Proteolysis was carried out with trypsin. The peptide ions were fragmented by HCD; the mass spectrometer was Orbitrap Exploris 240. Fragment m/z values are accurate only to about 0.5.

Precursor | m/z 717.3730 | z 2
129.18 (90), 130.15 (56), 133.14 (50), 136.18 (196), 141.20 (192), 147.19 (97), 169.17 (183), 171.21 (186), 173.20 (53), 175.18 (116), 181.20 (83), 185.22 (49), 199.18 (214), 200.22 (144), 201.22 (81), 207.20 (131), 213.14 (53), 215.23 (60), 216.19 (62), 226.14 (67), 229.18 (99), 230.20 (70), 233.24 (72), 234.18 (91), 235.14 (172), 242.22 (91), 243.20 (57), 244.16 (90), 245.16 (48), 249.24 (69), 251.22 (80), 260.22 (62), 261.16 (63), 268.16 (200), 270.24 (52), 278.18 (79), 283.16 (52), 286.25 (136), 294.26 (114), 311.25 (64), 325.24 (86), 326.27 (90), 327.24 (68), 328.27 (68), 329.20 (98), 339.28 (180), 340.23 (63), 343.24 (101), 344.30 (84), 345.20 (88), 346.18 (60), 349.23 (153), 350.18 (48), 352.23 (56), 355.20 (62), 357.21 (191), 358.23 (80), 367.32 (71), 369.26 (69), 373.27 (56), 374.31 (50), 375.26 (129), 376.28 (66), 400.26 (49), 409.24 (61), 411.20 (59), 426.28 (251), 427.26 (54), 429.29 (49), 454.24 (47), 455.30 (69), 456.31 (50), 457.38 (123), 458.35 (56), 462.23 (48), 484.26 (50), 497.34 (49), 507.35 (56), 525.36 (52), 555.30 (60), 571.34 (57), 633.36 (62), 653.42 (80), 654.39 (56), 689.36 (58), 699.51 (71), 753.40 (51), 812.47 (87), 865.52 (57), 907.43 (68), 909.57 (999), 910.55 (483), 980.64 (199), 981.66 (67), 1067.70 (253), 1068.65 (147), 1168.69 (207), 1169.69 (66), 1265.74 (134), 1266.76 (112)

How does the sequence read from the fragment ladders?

In neutral form, the 2+ precursor at m/z 717.3730 has a mass of 1432.731 Da.

Reading the y ions from the C-terminus, with water plus a proton (19.018) as the start:
y1 175.18: +156.16 = R
y3 369.26: +194.08 = possibly G + H, or P + P (order not shown)
y4 426.28: +57.02 = G
y5 555.30: +129.02 = E
y6 654.39: +99.09 = V
y8 812.47: +158.08 = possibly A + S, or G + T (order not shown)
y9 909.57: +97.10 = P
y10 980.64: +71.07 = A
y11 1067.70: +87.06 = S
y12 1168.69: +100.99 = T
y13 1265.74: +97.05 = P
Difference between MH+ and the last y ion: 168.00 = possibly A + P (order not shown)

Reading from the N-terminal end, the b series starts at a proton (1.007):
b2 169.17: +168.16 = possibly A + P (order not shown)
b4 367.32: +198.15 = possibly P + T, or V + V (order not shown)
b5 454.24: +86.92 = S
b6 525.36: +71.12 = A

Combined: <gap 168.16>PTSAP<gap 158.08>VEG<gap 194.08>R. These steps give only the mass of each gap.

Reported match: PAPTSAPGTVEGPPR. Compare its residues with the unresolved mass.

168.16 Da is PA, whose residues add up to 168.090.
158.08 Da is GT, whose residues add up to 158.069.
194.08 Da is PP, whose residues add up to 194.106.
Calculated mass 1432.731 Da; observed 1432.731 Da.

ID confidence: 99%
Fragment matches:
y1	175.18
y3	369.26
y4	426.28
y5	555.30
y6	654.39
y8	812.47
y9	909.57
y9++	455.30
y10	980.64
y11	1067.70
y12	1168.69
y13	1265.74
b2	169.17
b4	367.32
b5	454.24
b6	525.36
y3-NH3	352.23
y4-NH3	409.24
b4-H2O	349.23
b6-H2O	507.35
a2	141.20
a4	339.28
a6	497.34
b4-H2O M+1	350.18
y4 M+1	427.26
y9 M+1	910.55
y10 M+1	981.66
y11 M+1	1068.65
y12 M+1	1169.69
y13 M+1	1266.76